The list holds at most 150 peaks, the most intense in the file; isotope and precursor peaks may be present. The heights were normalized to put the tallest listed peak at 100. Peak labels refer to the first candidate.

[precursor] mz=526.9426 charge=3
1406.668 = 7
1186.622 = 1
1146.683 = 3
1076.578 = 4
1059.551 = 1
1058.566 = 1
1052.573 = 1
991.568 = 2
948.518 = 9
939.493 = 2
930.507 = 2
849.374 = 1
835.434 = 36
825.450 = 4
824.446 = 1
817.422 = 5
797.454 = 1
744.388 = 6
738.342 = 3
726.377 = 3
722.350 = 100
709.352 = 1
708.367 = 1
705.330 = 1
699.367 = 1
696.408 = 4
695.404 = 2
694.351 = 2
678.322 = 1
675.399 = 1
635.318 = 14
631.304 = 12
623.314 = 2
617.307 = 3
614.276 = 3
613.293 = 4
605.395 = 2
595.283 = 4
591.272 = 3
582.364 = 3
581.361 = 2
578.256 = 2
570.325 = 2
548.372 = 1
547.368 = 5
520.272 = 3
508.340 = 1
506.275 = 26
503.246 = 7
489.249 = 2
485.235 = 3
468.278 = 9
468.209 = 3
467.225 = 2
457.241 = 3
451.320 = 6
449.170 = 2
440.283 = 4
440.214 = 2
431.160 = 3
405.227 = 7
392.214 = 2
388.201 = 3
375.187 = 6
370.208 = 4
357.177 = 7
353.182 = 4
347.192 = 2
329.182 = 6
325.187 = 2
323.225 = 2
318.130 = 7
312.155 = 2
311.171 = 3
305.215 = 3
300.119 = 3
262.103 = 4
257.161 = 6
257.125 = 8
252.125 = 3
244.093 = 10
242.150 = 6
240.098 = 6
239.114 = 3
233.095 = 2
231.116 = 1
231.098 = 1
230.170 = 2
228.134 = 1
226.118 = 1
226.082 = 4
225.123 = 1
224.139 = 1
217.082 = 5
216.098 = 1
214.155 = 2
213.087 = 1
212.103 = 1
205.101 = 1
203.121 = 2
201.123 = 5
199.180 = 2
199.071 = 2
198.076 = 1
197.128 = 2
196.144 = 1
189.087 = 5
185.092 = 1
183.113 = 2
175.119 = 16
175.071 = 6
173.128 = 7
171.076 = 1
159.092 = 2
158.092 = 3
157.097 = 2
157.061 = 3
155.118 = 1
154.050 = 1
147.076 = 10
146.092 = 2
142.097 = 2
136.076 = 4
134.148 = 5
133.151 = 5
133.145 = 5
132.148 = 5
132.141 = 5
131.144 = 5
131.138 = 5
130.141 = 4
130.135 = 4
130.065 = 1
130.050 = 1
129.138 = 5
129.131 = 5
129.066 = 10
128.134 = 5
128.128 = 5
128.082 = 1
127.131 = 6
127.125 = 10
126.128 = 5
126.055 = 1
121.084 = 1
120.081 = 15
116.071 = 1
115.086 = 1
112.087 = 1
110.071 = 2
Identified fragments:
* 112.087 = imm. R-NH3
* 126.128 = reporter ion
* 127.125 = reporter ion
* 127.131 = reporter ion
* 128.128 = reporter ion
* 128.134 = reporter ion
* 129.131 = reporter ion
* 129.138 = reporter ion
* 130.135 = reporter ion
* 130.141 = reporter ion
* 131.138 = reporter ion
* 131.144 = reporter ion
* 132.141 = reporter ion
* 132.148 = reporter ion
* 133.145 = reporter ion
* 133.151 = reporter ion
* 134.148 = reporter ion
* 147.076 = a2
* 157.061 = b2-H2O
* 158.092 = y1-NH3
* 173.128 = int. SL-CO
* 175.071 = b2
* 175.119 = y1
* 183.113 = int. SL-H2O
* 189.087 = int. SE-CO
* 199.071 = int. SE-H2O
* 201.123 = int. SL
* 203.121 = int. MV-CO
* 205.101 = int. TM-CO
* 213.087 = int. ET-H2O
* 214.155 = int. LQ-CO
* 217.082 = int. SE
* 231.098 = int. ET
* 231.116 = int. MV
* 233.095 = int. TM
* 242.150 = int. LQ
* 244.093 = b3-H2O
* 257.125 = int. QQ
* 257.161 = y2-NH3
* 262.103 = b3
* 300.119 = int. SET-H2O
* 311.171 = int. SLQ-H2O
* 318.130 = int. SET
* 329.182 = int. SLQ
* 347.192 = a4
* 357.177 = b4-H2O
* 370.208 = int. LQQ
* 375.187 = b4
* 388.201 = y3-NH3
* 405.227 = y3
* 449.170 = int. SETM
* 457.241 = int. SLQQ
* 485.235 = b5-H2O
* 489.249 = y4-NH3
* 503.246 = b5
* 506.275 = y4
* 613.293 = b6-H2O
* 614.276 = b6-NH3
* 617.307 = y5-H2O
* 631.304 = b6
* 635.318 = y5
* 705.330 = y6-NH3
* 722.350 = y6
* 726.377 = b7-H2O
* 744.388 = b7
* 817.422 = y7-H2O
* 835.434 = y7
* 930.507 = y8-H2O
* 948.518 = y8
* 1058.566 = y9-H2O
* 1059.551 = y9-NH3
* 1076.578 = y9
* 1186.622 = y10-H2O
Candidate: SSSLQQLISETMVR
Posterior probability: 99%
Not ruled out: none
Mods: none
Error: -1.5 ppm
Matched intensity: 72%
Observed mass: 1577.806 Da
Order not fixed by the main ion series: M12-V13

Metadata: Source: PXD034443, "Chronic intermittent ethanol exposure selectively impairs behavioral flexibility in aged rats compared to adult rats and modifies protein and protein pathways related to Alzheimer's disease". The specimen is from Rattus norvegicus. Sample conditions: material: hippocampus; time: young adult (8 weeks old at start); tmt mix: ethanol gavage and water gavage rats; fraction: 22. Proteins were subjected to digestion with trypsin. Instrument | Q Exactive HF.